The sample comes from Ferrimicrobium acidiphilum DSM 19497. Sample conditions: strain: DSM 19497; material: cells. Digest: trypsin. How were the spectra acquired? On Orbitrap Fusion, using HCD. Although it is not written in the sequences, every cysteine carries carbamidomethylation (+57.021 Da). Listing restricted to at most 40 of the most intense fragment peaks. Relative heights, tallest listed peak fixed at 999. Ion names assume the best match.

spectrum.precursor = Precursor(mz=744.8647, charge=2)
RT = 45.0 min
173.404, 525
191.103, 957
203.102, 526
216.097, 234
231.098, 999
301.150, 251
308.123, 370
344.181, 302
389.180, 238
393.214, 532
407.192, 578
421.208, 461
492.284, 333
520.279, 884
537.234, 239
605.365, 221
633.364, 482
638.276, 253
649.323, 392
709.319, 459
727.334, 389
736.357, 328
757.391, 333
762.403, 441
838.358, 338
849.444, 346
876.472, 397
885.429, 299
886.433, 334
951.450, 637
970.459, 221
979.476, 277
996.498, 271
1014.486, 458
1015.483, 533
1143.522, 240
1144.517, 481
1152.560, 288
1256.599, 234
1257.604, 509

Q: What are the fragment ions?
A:
y2 +TA 191.103
y7 727.334
b4 421.208
b5 +V 520.279
b6 +L 633.364
b7 +E 762.403
b8 +S 849.444
b9 +F 996.498
y3-H2O 301.150
y7-H2O 709.319
y8-H2O 838.358
y9-H2O 951.450
b11-H2O 1152.560
a4 393.214
a5 492.284
a6 605.365
prec-NH3^2+ 736.357
int(SGY) 308.123
int(SGYV) 407.192

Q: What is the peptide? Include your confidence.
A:
1. LSGYVLESFSSQTA - 0.99

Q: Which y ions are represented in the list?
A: y2 and y7.